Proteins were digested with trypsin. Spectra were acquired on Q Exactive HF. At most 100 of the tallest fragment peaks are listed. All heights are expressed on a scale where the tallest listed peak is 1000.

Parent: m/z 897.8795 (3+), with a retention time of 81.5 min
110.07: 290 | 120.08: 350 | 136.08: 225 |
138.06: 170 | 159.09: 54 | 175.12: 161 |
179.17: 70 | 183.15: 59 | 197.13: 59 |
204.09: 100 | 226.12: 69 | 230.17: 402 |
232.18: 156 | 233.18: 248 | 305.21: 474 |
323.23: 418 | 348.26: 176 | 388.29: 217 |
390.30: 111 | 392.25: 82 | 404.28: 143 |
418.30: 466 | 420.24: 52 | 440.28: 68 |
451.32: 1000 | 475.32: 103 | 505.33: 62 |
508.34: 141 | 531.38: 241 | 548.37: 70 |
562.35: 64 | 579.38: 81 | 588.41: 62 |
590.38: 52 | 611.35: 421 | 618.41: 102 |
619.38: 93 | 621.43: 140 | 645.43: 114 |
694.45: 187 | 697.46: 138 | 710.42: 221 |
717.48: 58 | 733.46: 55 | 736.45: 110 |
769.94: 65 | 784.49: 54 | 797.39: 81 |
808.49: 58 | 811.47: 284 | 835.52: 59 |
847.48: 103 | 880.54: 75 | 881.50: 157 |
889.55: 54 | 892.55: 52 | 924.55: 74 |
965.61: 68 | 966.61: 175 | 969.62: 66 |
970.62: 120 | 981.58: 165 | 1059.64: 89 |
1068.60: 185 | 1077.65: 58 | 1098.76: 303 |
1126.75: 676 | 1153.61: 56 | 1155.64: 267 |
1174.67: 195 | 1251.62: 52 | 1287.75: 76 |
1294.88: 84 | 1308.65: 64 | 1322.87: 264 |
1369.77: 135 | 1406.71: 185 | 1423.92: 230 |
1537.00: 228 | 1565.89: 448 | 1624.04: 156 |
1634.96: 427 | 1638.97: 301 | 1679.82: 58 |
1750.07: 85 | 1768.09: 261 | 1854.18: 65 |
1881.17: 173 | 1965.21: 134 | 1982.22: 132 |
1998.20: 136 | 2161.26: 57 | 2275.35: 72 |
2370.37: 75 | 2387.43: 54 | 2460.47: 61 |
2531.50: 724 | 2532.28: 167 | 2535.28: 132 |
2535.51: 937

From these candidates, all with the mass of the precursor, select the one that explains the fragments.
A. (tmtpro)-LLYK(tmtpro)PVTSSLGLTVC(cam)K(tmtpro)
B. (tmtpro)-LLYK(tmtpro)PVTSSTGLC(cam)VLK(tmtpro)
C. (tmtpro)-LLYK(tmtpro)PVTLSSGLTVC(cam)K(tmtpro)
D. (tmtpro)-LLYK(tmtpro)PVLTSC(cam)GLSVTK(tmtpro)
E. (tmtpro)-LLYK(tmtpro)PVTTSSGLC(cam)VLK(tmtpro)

Option: C; peptide: (tmtpro)-LLYK(tmtpro)PVTLSSGLTVC(cam)K(tmtpro). Number of matched b and y ions: 19 for A, 11 for B, 23 for C, 15 for D and 11 for E.

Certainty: 99%
Marked peaks: y1+ at 451.32, y2+ at 611.35, y3+ at 710.42, y4+ at 811.47, y5+ at 924.55, y6+ at 981.58, y7+ at 1068.60, y8+ at 1155.64, y10+ at 1369.77, y12+ at 1565.89, y13+ at 1998.20, y14+ at 2161.26, b1+ at 418.30, b2+ at 531.38, b3+ at 694.45, b4+ at 1126.75, b6+ at 1322.87, b7+ at 1423.92, b8+ at 1537.00, b9+ at 1624.04, b11+ at 1768.09, b12+ at 1881.17, b13+ at 1982.22, b11-H2O+ at 1750.07, b13-NH3+ at 1965.21, a1+ at 390.30, a6+ at 1294.88, imm(Y) at 136.08, intact tag at 305.21